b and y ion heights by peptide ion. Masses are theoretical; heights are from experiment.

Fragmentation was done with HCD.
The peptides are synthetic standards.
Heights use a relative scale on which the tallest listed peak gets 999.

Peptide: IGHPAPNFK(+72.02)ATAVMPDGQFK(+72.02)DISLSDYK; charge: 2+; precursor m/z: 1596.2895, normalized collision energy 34
147.1128(251) <y1+>;
308.1717(999) <b3+>;
310.1761(785) <y2+>;
476.2616(400) <b5+>;
512.2351(323) <y4+>;
712.3512(549) <y6+>;
1034.5417(380) <b9+>

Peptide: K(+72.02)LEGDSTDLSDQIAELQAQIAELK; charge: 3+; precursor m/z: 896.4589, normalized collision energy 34
147.1128(337) <y1+>;
260.1969(445) <y2+>;
314.2074(426) <b2+>;
389.2395(264) <y3+>;
443.2500(288) <b3+>;
459.7062(74) <b8++>;
460.2766(633) <y4+>;
516.2482(160) <b9++>;
559.7642(202) <b10++>;
573.3607(351) <y5+>;
615.2985(336) <b5+>;
681.3070(81) <b12++>;
701.4192(228) <y6+>;
737.8490(106) <b13++>;
772.4564(646) <y7+>;
900.5149(416) <y8+>;
918.4051(999) <b8+>;
1013.5990(367) <y9+>;
1031.4891(337) <b9+>;
1118.5211(202) <b10+>;
1142.6416(631) <y10+>;
1213.6787(825) <y11+>;
1233.5481(160) <b11+>;
1326.7627(143) <y12+>;
1361.6067(330) <b12+>

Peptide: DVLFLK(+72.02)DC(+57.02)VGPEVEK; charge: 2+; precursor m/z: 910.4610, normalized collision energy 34
147.1128(265) <y1+>;
215.1026(999) <b2+>;
276.1554(377) <y2+>;
328.1867(912) <b3+>;
375.2238(162) <y3+>;
475.2551(209) <b4+>;
504.2664(66) <y4+>;
588.3392(63) <b5+>;
601.3192(427) <y5+>;
658.3406(811) <y6+>;
757.4091(124) <y7+>

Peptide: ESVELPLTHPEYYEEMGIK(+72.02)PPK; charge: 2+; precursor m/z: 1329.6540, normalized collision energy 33
147.1128(124) <y1+>;
244.1656(411) <y2+>;
316.1503(99) <b3+>;
341.2183(999) <y3+>;
445.1929(89) <b4+>;
541.3344(204) <y4+>;
1051.0192(130) <y17++>;
1107.5612(87) <y18++>;
1395.6791(69) <b12+>;
1652.7876(92) <y13+>

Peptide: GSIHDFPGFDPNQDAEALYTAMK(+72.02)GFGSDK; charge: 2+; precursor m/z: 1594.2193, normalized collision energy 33
395.2037(388) <b4+>;
406.1932(415) <y4+>;
510.2307(999) <b5+>;
553.2617(405) <y5+>;
610.2831(576) <y6+>;
657.2991(597) <b6+>;
810.3992(248) <y7+>;
1012.4768(250) <y9+>;
1073.4686(367) <b10+>

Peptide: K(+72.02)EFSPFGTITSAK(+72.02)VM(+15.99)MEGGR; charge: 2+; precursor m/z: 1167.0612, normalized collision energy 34
175.1190(999) <y1+>;
289.1619(165) <y3+>;
330.1660(770) <b2+>;
477.2344(342) <b3+>;
564.2664(214) <b4+>;
696.2803(167) <y6+>;
795.3488(255) <y7+>;
958.4626(167) <b16++>;
995.4648(190) <y8+>;
1153.5341(291) <y10+>;
1254.5817(333) <y11+>;
1367.6658(220) <y12+>;
1769.8561(247) <y16+>

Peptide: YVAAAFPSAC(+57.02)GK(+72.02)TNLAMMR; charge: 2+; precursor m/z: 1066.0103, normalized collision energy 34
175.1190(515) <y1+>;
263.1390(747) <b2+>;
306.1594(241) <y2+>;
334.1761(999) <b3+>;
405.2133(729) <b4+>;
437.1999(181) <y3+>;
476.2504(370) <b5+>;
508.2370(366) <y4+>;
621.3211(138) <y5+>;
735.3640(207) <y6+>;
836.4117(463) <y7+>;
1036.5278(99) <y8+>;
1093.5493(748) <y9+>

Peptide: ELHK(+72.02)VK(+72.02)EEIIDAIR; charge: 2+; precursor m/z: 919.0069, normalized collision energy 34
175.1190(206) <y1+>;
243.1339(21) <b2+>;
288.2030(27) <y2+>;
359.2401(420) <y3+>;
380.1928(519) <b3+>;
474.2671(113) <y4+>;
504.7717(8) <b7++>;
569.2930(10) <b8++>;
580.3090(348) <b4+>;
587.3511(112) <y5+>;
629.3561(13) <y10++>;
679.3774(141) <b5+>;
682.3770(12) <b10++>;
700.4352(114) <y6+>;
729.4141(24) <y11++>;
797.9436(448) <y12++>;
829.4778(187) <y7+>;
854.4856(24) <y13++>;
879.4935(94) <b6+>;
958.5204(375) <y8+>;
1008.5360(71) <b7+>;
1137.5786(62) <b8+>;
1158.6365(970) <y9+>;
1250.6627(37) <b9+>;
1257.7048(999) <y10+>;
1363.7467(14) <b10+>;
1457.8210(667) <y11+>;
1478.7737(10) <b11+>;
1594.8799(42) <y12+>

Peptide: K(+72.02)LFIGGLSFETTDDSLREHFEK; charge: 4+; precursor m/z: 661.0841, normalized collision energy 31
147.1128(135) <y1+>;
276.1554(115) <y2+>;
287.6836(31) <b4++>;
314.2074(271) <b2+>;
316.1943(47) <b5++>;
344.7050(17) <b6++>;
345.1663(13) <y5++>;
401.2471(53) <b7++>;
423.2169(198) <y6++>;
423.2238(198) <y3+>;
444.7631(103) <b8++>;
461.2758(366) <b3+>;
518.2973(70) <b9++>;
523.2749(70) <y8++>;
560.2827(63) <y4+>;
574.3599(180) <b4+>;
580.7884(150) <y9++>;
585.2725(11) <y14+++>;
631.3813(110) <b5+>;
638.3018(110) <y10++>;
688.4028(675) <b6+>;
688.8257(428) <y11++>;
689.3253(104) <y5+>;
739.3495(999) <y12++>;
801.4869(172) <b7+>;
803.8708(939) <y13++>;
845.4265(27) <y6+>;
877.4050(352) <y14++>;
888.5189(200) <b8+>;
920.9210(390) <y15++>;
958.5105(32) <y7+>;
1034.4845(12) <y18++>;
1035.5874(16) <b9+>;
1045.5425(42) <y8+>;
1160.5695(45) <y9+>;
1275.5964(23) <y10+>;
1376.6440(11) <y11+>;
1477.6918(13) <y12+>;
1606.7344(17) <y13+>

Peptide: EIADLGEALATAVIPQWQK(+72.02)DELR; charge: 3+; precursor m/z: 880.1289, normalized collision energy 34
175.1190(94) <y1+>;
209.1264(13) <y3++>;
243.1339(48) <b2+>;
288.2030(58) <y2+>;
417.2456(73) <y3+>;
429.1980(46) <b4+>;
523.7669(21) <y7++>;
532.2725(66) <y4+>;
636.3226(251) <y9++>;
728.3461(32) <b7+>;
732.3887(88) <y5+>;
799.3832(94) <b8+>;
860.4472(73) <y6+>;
912.4673(64) <b9+>;
983.5044(21) <b10+>;
1046.5265(211) <y7+>;
1174.5851(78) <y8+>;
1271.6378(999) <y9+>;
1384.7219(106) <y10+>;
1483.7904(26) <y11+>;
1655.8751(23) <y13+>

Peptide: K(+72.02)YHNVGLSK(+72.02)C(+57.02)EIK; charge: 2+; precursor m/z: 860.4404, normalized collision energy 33
147.1128(642) <y1+>;
260.1969(572) <y2+>;
364.1867(172) <b2+>;
389.2395(894) <y3+>;
486.2509(22) <b8++>;
501.2456(999) <b3+>;
586.3090(46) <b9++>;
615.2885(841) <b4+>;
714.3569(608) <b5+>;
771.3784(272) <b6+>;
884.4625(498) <b7+>;
971.4945(307) <b8+>;
1006.5237(221) <y8+>;
1171.6106(213) <b9+>

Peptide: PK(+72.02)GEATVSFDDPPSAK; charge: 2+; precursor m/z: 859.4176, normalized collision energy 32
147.1128(49) <y1+>;
218.1499(14) <y2+>;
298.1761(184) <b2+>;
305.1819(26) <y3+>;
355.1976(71) <b3+>;
402.2347(79) <y4+>;
484.2402(94) <b4+>;
499.2875(999) <y5+>;
555.2773(66) <b5+>;
614.3144(34) <y6+>;
656.3250(10) <b6+>;
682.3224(4) <y13++>;
729.3414(19) <y7+>;
755.3934(25) <b7+>;
810.8912(4) <y15++>;
842.4254(67) <b8+>;
876.4098(22) <y8+>;
963.4418(81) <y9+>;
989.4938(6) <b9+>;
1062.5103(42) <y10+>;
1104.5208(12) <b10+>;
1163.5579(15) <y11+>;
1219.5477(106) <b11+>;
1234.5950(32) <y12+>;
1363.6376(7) <y13+>;
1413.6532(3) <b13+>;
1420.6591(52) <y14+>;
1571.7224(2) <b15+>;
1620.7751(11) <y15+>

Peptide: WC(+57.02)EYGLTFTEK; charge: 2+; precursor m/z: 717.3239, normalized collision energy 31
147.1128(378) <y1+>;
276.1554(229) <y2+>;
347.1172(433) <b2+>;
377.2031(525) <y3+>;
476.1598(200) <b3+>;
524.2715(429) <y4+>;
624.2843(21) <y10++>;
625.3192(556) <y5+>;
639.2231(11) <b4+>;
738.4033(325) <y6+>;
795.4247(999) <y7+>;
809.3287(19) <b6+>;
958.4880(675) <y8+>;
1087.5306(753) <y9+>;
1247.5613(504) <y10+>